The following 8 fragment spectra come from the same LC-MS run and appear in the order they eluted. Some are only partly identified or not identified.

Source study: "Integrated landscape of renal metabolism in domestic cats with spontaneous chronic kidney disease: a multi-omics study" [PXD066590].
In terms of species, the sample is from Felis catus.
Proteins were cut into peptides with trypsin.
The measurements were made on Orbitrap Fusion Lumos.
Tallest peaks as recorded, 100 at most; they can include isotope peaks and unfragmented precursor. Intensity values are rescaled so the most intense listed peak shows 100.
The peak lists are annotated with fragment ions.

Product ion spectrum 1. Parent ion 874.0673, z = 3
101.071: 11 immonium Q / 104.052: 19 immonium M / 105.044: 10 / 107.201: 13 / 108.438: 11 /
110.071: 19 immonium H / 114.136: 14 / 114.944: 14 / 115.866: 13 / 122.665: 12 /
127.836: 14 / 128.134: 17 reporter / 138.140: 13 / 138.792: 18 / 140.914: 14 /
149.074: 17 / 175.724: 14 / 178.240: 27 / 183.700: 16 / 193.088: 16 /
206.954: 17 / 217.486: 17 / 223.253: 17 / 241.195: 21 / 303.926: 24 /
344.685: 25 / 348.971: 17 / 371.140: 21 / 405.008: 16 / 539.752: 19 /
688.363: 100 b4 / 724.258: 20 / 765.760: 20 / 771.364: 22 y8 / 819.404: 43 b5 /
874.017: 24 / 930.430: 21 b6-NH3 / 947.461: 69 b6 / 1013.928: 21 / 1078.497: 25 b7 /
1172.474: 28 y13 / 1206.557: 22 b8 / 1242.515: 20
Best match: [TMT6plex]-MQAQMQMQLQGGDGDGGAHGHHV with an M+1 precursor [0.90]

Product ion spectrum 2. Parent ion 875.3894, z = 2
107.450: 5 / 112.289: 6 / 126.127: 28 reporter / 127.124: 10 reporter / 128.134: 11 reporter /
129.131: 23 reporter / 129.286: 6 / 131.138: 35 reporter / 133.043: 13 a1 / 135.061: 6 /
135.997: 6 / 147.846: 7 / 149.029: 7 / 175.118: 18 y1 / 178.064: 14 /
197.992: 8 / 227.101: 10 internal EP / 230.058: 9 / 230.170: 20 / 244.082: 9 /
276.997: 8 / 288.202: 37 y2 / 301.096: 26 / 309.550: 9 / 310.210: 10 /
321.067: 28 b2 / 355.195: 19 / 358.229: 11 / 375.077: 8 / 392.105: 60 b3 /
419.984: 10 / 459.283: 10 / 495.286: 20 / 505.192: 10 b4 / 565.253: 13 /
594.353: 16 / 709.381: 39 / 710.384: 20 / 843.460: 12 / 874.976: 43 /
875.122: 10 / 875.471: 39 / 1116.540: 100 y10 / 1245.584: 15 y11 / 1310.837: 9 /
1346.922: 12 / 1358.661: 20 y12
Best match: C[Carbamidomethyl]C[Carbamidomethyl]ALEPSLQGAC[Carbamidomethyl]DIR [0.90]

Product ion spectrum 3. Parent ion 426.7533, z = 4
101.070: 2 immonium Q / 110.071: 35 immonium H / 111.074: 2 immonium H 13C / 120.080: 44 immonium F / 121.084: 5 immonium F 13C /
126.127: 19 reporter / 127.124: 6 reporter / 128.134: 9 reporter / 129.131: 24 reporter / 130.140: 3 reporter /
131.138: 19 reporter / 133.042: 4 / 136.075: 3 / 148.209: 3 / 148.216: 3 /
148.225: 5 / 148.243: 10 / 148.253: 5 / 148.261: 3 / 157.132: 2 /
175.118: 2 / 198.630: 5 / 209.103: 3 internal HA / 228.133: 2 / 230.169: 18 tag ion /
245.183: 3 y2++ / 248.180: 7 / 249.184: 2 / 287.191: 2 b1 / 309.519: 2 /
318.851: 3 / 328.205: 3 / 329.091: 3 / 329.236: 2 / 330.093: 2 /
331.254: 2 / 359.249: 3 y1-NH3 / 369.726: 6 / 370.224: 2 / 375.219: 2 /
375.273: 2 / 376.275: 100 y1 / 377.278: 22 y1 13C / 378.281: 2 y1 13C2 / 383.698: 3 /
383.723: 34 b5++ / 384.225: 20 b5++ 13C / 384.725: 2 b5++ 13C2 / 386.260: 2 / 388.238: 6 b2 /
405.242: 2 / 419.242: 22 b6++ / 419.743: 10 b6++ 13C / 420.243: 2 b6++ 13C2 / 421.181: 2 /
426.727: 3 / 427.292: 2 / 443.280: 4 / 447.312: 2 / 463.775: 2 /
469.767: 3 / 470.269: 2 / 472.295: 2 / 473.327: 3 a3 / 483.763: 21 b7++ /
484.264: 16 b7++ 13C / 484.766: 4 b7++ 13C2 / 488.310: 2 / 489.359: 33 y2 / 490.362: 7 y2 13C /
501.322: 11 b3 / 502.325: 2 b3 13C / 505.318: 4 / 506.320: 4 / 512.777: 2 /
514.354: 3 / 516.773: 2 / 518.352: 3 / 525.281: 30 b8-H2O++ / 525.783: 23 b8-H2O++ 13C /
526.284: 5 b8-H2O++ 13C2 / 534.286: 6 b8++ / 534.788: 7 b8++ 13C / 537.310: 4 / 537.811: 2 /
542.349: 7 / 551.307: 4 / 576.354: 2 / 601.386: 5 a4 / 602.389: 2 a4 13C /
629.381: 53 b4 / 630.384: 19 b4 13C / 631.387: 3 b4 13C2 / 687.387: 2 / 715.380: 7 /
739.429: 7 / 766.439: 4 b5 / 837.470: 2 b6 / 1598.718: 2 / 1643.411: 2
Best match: [TMT6plex]-GTLQHAETFLK[TMT6plex] with an M+1 precursor [0.99]

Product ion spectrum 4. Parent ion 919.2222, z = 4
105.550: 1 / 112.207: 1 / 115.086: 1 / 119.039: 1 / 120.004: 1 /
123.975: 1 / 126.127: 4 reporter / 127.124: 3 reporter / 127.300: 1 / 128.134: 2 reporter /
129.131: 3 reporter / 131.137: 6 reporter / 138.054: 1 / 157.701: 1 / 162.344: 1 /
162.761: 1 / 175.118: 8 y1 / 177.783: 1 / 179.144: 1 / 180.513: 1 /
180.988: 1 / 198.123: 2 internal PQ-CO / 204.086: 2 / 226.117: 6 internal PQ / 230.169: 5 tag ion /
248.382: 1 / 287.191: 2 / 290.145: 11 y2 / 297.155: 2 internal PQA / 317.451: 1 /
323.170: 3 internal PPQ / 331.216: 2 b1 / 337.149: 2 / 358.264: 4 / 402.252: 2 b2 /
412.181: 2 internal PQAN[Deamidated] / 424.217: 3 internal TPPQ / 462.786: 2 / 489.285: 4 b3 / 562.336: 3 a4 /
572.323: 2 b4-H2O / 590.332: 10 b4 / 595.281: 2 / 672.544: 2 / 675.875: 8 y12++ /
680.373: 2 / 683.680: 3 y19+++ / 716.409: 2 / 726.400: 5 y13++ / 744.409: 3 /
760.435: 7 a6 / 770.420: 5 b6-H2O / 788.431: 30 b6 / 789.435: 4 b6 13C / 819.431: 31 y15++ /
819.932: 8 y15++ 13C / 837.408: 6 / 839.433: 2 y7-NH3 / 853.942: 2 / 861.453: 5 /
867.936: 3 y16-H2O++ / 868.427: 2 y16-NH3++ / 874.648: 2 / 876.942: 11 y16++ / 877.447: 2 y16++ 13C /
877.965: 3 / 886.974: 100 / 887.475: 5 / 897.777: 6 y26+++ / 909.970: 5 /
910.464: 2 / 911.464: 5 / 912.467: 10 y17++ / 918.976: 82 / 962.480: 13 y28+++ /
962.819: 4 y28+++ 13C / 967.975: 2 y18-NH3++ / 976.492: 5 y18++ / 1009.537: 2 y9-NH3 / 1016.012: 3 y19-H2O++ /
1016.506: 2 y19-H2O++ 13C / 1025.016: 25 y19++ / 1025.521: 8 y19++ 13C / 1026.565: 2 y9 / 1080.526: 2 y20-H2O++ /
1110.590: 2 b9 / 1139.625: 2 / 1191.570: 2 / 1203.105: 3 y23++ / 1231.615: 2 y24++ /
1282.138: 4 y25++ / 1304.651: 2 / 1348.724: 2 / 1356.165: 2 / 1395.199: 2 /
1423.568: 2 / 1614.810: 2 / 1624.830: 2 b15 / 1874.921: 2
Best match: [TMT6plex]-TASTPTPPQTGGGLEPQAN[Deamidated]GETPQVAVVVRPDDR with an M+1 precursor [0.90]

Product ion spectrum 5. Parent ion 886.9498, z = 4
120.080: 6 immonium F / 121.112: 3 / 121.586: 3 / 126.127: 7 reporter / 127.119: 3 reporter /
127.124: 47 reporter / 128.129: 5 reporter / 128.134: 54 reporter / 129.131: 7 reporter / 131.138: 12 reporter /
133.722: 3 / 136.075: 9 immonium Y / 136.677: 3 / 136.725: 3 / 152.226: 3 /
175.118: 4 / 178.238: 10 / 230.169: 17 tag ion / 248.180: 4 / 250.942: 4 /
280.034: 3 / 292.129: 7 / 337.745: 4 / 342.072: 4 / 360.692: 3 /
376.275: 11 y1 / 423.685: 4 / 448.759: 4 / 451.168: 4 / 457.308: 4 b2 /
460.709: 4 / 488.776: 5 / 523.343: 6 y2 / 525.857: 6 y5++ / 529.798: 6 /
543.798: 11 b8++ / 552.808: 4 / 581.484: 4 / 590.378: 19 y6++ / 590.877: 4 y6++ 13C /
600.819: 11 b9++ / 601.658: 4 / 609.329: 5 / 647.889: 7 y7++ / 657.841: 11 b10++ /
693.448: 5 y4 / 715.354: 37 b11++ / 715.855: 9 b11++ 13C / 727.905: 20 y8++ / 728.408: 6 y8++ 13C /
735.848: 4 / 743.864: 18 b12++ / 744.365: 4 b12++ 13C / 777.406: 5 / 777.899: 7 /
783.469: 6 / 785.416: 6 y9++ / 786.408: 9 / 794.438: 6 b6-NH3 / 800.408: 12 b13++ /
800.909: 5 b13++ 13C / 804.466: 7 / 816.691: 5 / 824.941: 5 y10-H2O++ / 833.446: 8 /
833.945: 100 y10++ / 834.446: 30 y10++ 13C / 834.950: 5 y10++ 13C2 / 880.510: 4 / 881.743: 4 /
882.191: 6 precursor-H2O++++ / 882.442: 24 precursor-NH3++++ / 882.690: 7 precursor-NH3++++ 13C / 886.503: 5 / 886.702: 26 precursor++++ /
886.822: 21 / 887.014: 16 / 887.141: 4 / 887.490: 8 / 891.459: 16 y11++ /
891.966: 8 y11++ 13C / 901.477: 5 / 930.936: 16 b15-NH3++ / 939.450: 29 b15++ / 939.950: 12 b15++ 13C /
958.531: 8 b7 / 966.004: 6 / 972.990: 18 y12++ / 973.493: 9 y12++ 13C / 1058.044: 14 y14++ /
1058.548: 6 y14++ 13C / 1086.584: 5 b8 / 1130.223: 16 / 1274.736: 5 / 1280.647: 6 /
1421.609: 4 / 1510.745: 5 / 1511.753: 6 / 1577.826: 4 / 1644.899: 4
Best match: [TMT6plex]-ARPEGAFQNNDGLYDPDC[Carbamidomethyl]DEK[TMT6plex]GLFK[TMT6plex] with an M+1 precursor [0.99]

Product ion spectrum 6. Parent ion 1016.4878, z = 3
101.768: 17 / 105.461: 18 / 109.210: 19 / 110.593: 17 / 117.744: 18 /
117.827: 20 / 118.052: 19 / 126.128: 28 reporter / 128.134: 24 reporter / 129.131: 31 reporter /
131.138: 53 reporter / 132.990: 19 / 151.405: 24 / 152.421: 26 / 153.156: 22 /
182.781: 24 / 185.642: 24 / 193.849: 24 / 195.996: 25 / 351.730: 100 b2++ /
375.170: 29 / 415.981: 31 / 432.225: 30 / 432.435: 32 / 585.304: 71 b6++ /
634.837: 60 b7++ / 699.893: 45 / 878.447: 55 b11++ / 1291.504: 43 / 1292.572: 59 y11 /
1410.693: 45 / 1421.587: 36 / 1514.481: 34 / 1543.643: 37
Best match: [TMT6plex]-K[TMT6plex]N[Deamidated]GSYC[Carbamidomethyl]VLQMDPSYSPDENEVR [0.60]

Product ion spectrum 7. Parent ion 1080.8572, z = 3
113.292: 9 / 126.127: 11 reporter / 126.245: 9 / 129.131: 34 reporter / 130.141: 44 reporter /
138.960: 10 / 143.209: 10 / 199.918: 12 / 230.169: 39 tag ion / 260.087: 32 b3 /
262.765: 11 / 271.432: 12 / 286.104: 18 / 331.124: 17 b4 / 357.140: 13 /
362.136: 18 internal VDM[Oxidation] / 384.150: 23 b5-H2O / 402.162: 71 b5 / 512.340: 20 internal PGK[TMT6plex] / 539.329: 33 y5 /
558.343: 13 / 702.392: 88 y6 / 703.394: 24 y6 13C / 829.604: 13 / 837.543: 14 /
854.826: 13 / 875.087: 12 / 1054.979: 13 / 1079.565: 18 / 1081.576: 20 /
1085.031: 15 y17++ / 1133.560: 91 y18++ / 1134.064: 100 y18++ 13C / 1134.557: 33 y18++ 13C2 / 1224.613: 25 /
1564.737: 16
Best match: SGDAAIVDM[Oxidation]VPGK[TMT6plex]PMC[Carbamidomethyl]VESFSDYPPLGR [0.90]

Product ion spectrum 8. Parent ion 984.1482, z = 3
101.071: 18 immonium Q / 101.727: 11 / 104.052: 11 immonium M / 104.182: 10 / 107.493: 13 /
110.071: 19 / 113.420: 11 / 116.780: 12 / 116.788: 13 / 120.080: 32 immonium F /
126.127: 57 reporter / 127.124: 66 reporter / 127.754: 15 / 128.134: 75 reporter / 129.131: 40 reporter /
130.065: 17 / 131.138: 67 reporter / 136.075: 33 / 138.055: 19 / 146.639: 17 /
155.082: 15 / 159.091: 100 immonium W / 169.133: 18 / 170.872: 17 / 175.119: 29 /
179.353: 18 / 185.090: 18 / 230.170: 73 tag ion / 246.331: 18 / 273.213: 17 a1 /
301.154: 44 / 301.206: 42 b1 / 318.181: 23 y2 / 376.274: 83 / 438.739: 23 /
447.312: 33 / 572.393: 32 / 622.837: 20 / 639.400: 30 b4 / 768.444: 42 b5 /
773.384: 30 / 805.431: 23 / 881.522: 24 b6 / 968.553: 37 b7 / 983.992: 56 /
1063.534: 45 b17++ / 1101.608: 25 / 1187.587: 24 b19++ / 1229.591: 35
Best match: [TMT6plex]-APLQELSPTDEEALRMDFTSN[Deamidated]GWL [0.90]